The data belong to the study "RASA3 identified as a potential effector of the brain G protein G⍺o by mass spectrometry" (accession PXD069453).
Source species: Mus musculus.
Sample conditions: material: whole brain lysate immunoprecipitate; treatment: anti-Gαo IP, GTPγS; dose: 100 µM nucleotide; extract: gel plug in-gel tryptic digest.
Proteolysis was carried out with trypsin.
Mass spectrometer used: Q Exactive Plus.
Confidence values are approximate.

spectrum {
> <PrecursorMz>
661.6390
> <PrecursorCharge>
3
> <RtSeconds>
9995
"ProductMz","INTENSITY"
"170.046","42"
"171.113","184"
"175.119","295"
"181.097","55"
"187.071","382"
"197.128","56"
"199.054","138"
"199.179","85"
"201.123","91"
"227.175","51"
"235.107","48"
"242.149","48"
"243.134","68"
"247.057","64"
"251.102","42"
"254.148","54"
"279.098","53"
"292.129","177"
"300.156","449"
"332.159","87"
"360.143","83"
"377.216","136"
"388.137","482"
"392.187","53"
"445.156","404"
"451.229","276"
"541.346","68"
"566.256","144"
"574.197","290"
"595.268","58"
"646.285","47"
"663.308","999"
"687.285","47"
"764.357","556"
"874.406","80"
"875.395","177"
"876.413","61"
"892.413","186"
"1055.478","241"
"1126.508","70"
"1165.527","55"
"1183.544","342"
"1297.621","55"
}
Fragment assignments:
663.31	y5
764.36	y6
388.14	b3
300.16	int LGE
445.16	b4
187.07	int GE
1183.54	y10
175.12	y1
574.20	b5
451.23	y3
1055.48	y8
892.41	y7
171.11	int LG
875.40	y7-NH3
292.13	int YQ
566.26	y4
332.16	y5++
199.18	int IL-CO
360.14	a3
874.41	y7-H2O
1126.51	y9
243.13	int EI
247.06	a2
1165.53	y10-H2O
227.18	int IL
242.15	int LGA
235.11	int AY
687.29	b6
646.29	y5-NH3
Sequences that fit:
1. C(pyrocam)MLGEILGAYQTPDFER [0.70]
2. another sequence or form [0.30]
Precursor neutral mass: 1981.895 Da